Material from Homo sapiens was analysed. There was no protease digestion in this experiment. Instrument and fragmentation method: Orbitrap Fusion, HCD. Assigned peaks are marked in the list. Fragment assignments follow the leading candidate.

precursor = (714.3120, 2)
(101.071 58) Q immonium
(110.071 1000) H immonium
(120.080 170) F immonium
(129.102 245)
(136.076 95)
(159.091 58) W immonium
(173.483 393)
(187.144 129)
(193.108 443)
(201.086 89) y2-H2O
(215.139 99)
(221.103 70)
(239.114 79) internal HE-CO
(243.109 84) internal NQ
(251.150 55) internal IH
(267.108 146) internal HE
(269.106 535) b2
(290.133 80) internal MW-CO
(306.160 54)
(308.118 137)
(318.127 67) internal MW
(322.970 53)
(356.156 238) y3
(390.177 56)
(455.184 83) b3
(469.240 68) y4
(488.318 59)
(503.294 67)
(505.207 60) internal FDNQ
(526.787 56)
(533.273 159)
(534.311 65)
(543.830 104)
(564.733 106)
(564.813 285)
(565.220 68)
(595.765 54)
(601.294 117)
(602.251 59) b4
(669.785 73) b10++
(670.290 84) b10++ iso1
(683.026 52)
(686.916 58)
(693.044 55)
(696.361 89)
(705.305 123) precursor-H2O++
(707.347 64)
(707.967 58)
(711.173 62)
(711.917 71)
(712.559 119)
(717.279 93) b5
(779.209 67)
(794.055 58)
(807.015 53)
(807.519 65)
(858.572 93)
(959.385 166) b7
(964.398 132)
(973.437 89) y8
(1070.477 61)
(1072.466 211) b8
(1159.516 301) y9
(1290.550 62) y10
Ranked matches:
1. HMWFDNQIHEA (high)
Modifications: none; Elemental formula: C64H86N18O18S; Theoretical neutral mass: 1426.6088 Da; Matched intensity: 50%; Backbone bonds with an ion: 8 of 10; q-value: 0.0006; Order not shown by the fragments: N6-Q7, H9-E10